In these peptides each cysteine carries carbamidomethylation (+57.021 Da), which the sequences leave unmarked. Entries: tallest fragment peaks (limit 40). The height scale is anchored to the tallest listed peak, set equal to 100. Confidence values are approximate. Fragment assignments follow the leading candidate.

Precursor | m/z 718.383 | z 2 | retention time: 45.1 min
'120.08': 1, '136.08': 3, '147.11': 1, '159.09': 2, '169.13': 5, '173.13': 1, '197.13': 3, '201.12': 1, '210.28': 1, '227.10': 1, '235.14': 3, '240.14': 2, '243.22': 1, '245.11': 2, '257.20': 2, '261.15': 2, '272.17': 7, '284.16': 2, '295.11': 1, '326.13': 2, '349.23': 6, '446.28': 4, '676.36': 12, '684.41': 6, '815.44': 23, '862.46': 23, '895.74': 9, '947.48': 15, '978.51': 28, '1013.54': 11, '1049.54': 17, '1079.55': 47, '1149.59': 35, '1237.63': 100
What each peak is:
- y9, 1079.55
- y8, 978.51
- y7, 815.44
- y6, 684.41
- immonium Y, 136.08
- b3-H2O, 240.14
Peptide call: VGTVTYMAPEVLR, probability 0.90
Modified residues: none | Elemental formula: C64H106N16O19S | Monoisotopic mass: 1434.7541 Da | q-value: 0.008 | Precursor neutral mass: 1434.751 Da | Order not shown by the fragments: V1-V4, A8-R13

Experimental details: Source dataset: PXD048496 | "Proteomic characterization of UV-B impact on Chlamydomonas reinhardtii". The origin of the sample is Chlamydomonas reinhardtii. Sample details: material: cells, membrane-enriched pellet; treatment: UV-B; time: 16 h; medium: High Salt Medium. The digesting enzyme was trypsin. Instrument = Q Exactive HF.